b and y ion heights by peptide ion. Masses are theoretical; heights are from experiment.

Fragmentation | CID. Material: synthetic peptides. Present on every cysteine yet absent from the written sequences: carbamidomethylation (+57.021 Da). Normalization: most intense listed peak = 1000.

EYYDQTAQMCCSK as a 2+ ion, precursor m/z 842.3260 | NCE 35
-----
293.1132 <44> = b2
394.1755 <234> = y3
407.1562 <95> = y6^2
456.1765 <38> = b3
493.1986 <3> = y8^2
554.2061 <787> = y4
557.2279 <49> = y9^2
571.2035 <60> = b4
614.7414 <77> = y10^2
685.2466 <1000> = y5
696.2731 <529> = y11^2
699.2620 <126> = b5
777.8047 <28> = y12^2
800.3098 <165> = b6
813.3052 <956> = y6
871.3469 <137> = b7
884.3423 <875> = y7
985.3900 <795> = y8
999.4054 <211> = b8
1113.4486 <374> = y9
1130.4459 <253> = b9
1228.4755 <393> = y10
1290.4766 <102> = b10
1391.5388 <117> = y11
1450.5072 <36> = b11
1537.5392 <46> = b12
1554.6022 <1> = y12
-----

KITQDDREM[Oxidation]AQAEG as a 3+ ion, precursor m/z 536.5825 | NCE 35
-----
172.1206 <1> = b3^2
205.0819 <19> = y2
236.1499 <1> = b4^2
242.1863 <1> = b2
276.1190 <24> = y3
343.2340 <1> = b3
351.1768 <1> = b6^2
404.1776 <6> = y4
429.2274 <5> = b7^2
454.2005 <3> = y8^2
471.2926 <3> = b4
475.2147 <6> = y5
493.7487 <6> = b8^2
511.7140 <1000> = y9^2
567.2664 <36> = b9^2
569.2275 <4> = y10^2
586.3195 <6> = b5
602.7850 <54> = b10^2
622.2501 <2> = y6
633.2568 <2> = y11^2
666.8143 <314> = b11^2
702.3328 <439> = b12^2
751.2927 <1> = y7
766.8541 <371> = b13^2
857.4476 <1> = b7
907.3938 <1> = y8
986.4902 <1> = b8
1022.4208 <1> = y9
1204.5626 <1> = b10
-----

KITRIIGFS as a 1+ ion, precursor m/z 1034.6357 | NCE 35
-----
310.1397 <5> = y3
343.2340 <4> = b3
423.2238 <7> = y4
499.3351 <159> = b4
536.3079 <6> = y5
612.4191 <78> = b5
692.4090 <37> = y6
725.5032 <72> = b6
782.5247 <108> = b7
793.4567 <78> = y7
906.5407 <38> = y8
929.5931 <1000> = b8
-----

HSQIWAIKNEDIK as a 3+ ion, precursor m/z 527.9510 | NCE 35
-----
147.1128 <1> = y1
177.0820 <1> = b3^2
188.1155 <1> = y3^2
225.0982 <36> = b2
252.6368 <2> = y4^2
260.1969 <620> = y2
309.6583 <3> = y5^2
326.6637 <23> = b5^2
353.1568 <15> = b3
362.1823 <11> = b6^2
373.7058 <16> = y6^2
375.2238 <17> = y3
418.7243 <3> = b7^2
430.2478 <16> = y7^2
466.2408 <82> = b4
504.2664 <19> = y4
539.7933 <11> = b9^2
558.8060 <11> = y9^2
604.3146 <34> = b10^2
615.3481 <12> = y10^2
618.3093 <92> = y5
661.8280 <1000> = b11^2
679.3774 <56> = y11^2
718.3701 <51> = b12^2
723.3573 <290> = b6
746.4043 <61> = y6
836.4413 <168> = b7
859.4883 <29> = y7
930.5255 <19> = y8
964.5363 <15> = b8
1078.5792 <1> = b9
1116.6047 <4> = y9
1229.6888 <1> = y10
1322.6488 <1> = b11
-----

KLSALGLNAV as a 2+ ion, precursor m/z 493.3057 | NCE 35
-----
189.1234 <84> = y2
242.1863 <31> = b2
257.1734 <1> = b5^2
303.1663 <165> = y3
329.2183 <48> = b3
342.2262 <5> = b7^2
399.2476 <51> = b8^2
400.2554 <123> = b4
416.2504 <37> = y4
434.7662 <1000> = b9^2
473.2718 <227> = y5
513.3395 <360> = b5
570.3610 <51> = b6
586.3559 <84> = y6
657.3930 <41> = y7
683.4450 <332> = b7
744.4250 <46> = y8
797.4880 <214> = b8
857.5091 <6> = y9
868.5251 <344> = b9
-----

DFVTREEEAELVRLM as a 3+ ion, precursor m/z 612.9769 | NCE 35
-----
210.1254 <1> = y3^2
263.1026 <129> = b2
263.1424 <129> = y2
310.1635 <6> = b5^2
316.2016 <38> = y5^2
362.1711 <35> = b3
380.7229 <16> = y6^2
416.2415 <51> = y7^2
419.2435 <331> = y3
439.2061 <32> = b7^2
463.2187 <29> = b4
480.7628 <28> = y8^2
503.7274 <52> = b8^2
518.3119 <743> = y4
539.2460 <339> = b9^2
545.2841 <24> = y9^2
603.7673 <612> = b10^2
619.3198 <11> = b5
631.3960 <350> = y5
660.3093 <937> = b11^2
687.8559 <19> = y11^2
709.8436 <356> = b12^2
738.3798 <203> = y12^2
748.3624 <44> = b6
760.4386 <165> = y6
787.8941 <1000> = b13^2
787.9140 <1000> = y13^2
831.4757 <56> = y7
844.4361 <779> = b14^2
861.4482 <7> = y14^2
877.4050 <38> = b7
960.5182 <13> = y8
1006.4476 <56> = b8
1077.4847 <63> = b9
1089.5609 <3> = y9
1206.5273 <71> = b10
1218.6035 <2> = y10
1319.6113 <8> = b11
-----

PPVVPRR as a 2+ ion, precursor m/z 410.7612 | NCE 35
-----
175.1190 <188> = y1
195.1128 <39> = b2
264.1743 <16> = y4^2
294.1812 <46> = b3
331.2201 <59> = y2
362.2348 <1000> = y6^2
393.2496 <774> = b4
428.2728 <205> = y3
490.3024 <163> = b5
527.3412 <66> = y4
626.4097 <67> = y5
646.4035 <215> = b6
723.4624 <102> = y6
-----

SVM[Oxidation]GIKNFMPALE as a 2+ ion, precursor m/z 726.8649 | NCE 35
-----
261.1445 <82> = y2
332.1816 <8> = y3
334.1431 <13> = b3
391.1646 <10> = b4
429.2344 <651> = y4
447.2311 <2> = b8^2
475.2442 <6> = y8^2
504.2487 <76> = b5
512.7513 <10> = b9^2
531.7863 <12> = y9^2
560.2748 <100> = y5
560.2970 <100> = y10^2
561.2777 <32> = b10^2
596.7963 <142> = b11^2
632.3436 <23> = b6
633.8147 <95> = y11^2
653.3383 <421> = b12^2
683.3489 <14> = y12^2
707.3433 <17> = y6
746.3865 <14> = b7
821.3862 <22> = y7
893.4550 <79> = b8
949.4811 <91> = y8
1024.4955 <1000> = b9
1062.5652 <11> = y9
1119.5867 <43> = y10
1121.5482 <6> = b10
1192.5853 <87> = b11
1266.6221 <5> = y11
1305.6694 <9> = b12
-----

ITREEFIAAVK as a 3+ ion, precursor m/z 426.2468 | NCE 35
-----
123.5942 <1> = y2^2
147.1128 <20> = y1
159.1128 <1> = y3^2
186.1237 <3> = b3^2
194.6314 <16> = y4^2
215.1390 <27> = b2
246.1812 <25> = y2
251.1734 <64> = y5^2
315.1663 <58> = b5^2
317.2183 <104> = y3
324.7076 <39> = y6^2
371.2401 <24> = b3
388.2554 <693> = y4
388.7005 <693> = b6^2
389.2289 <181> = y7^2
453.7502 <2> = y8^2
480.7611 <31> = b8^2
500.2827 <14> = b4
501.3395 <256> = y5
516.2797 <53> = b9^2
531.8007 <174> = y9^2
565.8138 <16> = b10^2
582.3246 <1000> = y10^2
629.3253 <78> = b5
648.4079 <72> = y6
776.3937 <228> = b6
777.4505 <108> = y7
889.4778 <17> = b7
906.4931 <1> = y8
960.5149 <1> = b8
1031.5520 <5> = b9
1062.5942 <1> = y9
-----

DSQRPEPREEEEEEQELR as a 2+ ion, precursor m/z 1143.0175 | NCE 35
-----
417.2456 <25> = y3
487.2259 <81> = b4
545.3042 <259> = y4
548.2625 <7> = b9^2
584.2787 <52> = b5
595.7622 <1> = y9^2
612.7838 <9> = b10^2
660.2835 <13> = y10^2
674.3468 <336> = y5
677.3051 <28> = b11^2
713.3213 <664> = b6
738.3340 <17> = y11^2
741.8264 <16> = b12^2
786.8605 <141> = y12^2
803.3893 <421> = y6
806.3477 <49> = b13^2
810.3741 <36> = b7
851.3818 <159> = y13^2
870.8690 <48> = b14^2
899.9081 <97> = y14^2
932.4319 <386> = y7
934.8983 <31> = b15^2
966.4752 <385> = b8
999.4196 <244> = b16^2
1055.9617 <1000> = b17^2
1061.4746 <425> = y8
1095.5178 <313> = b9
1190.5172 <361> = y9
1224.5603 <206> = b10
1319.5597 <204> = y10
1353.6029 <216> = b11
1475.6609 <10> = y11
1482.6455 <199> = b12
1572.7136 <989> = y12
1611.6881 <175> = b13
1701.7562 <11> = y13
1740.7307 <141> = b14
1798.8090 <163> = y14
1868.7893 <44> = b15
1954.9100 <4> = y15
1997.8319 <110> = b16
-----

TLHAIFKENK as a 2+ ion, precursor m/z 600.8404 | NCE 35
-----
215.1390 <7> = b2
261.1557 <92> = y2
268.6632 <1> = b5^2
333.1845 <1> = y5^2
342.1974 <1> = b6^2
352.1979 <162> = b3
389.7265 <5> = y6^2
390.1983 <34> = y3
406.2449 <4> = b7^2
423.2350 <126> = b4
425.2451 <5> = y7^2
493.7745 <1000> = y8^2
518.2933 <74> = y4
527.7877 <19> = b9^2
536.3191 <170> = b5
550.3166 <42> = y9^2
665.3617 <195> = y5
683.3875 <57> = b6
778.4457 <236> = y6
811.4825 <31> = b7
849.4828 <330> = y7
940.5251 <95> = b8
986.5418 <75> = y8
1054.5680 <37> = b9
-----